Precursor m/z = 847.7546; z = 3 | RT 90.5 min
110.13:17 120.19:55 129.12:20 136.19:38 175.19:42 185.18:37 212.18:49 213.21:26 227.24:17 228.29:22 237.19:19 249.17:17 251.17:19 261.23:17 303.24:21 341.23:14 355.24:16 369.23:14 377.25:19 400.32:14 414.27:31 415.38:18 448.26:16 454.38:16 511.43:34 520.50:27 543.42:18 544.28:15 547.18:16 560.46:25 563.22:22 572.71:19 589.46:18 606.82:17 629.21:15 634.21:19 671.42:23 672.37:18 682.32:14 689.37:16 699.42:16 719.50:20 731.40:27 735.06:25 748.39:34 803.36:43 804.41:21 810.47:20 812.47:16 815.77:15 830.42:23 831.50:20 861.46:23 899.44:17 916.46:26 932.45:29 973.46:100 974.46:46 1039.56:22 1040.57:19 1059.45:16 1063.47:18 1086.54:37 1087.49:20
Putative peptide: IHNGEMQQTVFGILGINEQEQR
Est. probability: 0.99
Competing matches: none
PTMs: none | Formula: C108H173N33O36S | Calculated monoisotopic mass: 2540.2442 Da | Bond coverage: 10 of 21 | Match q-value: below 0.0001 | Observed mass: 2540.242 Da
Assigned peaks:
y(1) 175.19
y(2) 303.24
y(5) 689.37
y(6) 803.36
y(7) 916.46
y(8) 973.46
y(9) 1086.54
b(2) 251.17
b(6) 682.32
b(9) 1039.56
b(9)++ 520.50
y(3)-H2O 414.27
y(7)-NH3 899.44
b(13)-H2O++ 719.50
b(7) or y(21)+++ 810.47
Imm-H 110.13
Imm-F 120.19
y(6) isotope 804.41
y(8) isotope 974.46
y(9) isotope 1087.49

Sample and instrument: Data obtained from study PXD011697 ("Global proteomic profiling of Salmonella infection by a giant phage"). Experimental condition: organism: Salmonella enterica serovar Typhimurium; material: cells; medium: M9CA medium with glucose. The protease used was trypsin. Run on Orbitrap Fusion Lumos. Fragment m/z values are accurate only to about 0.5.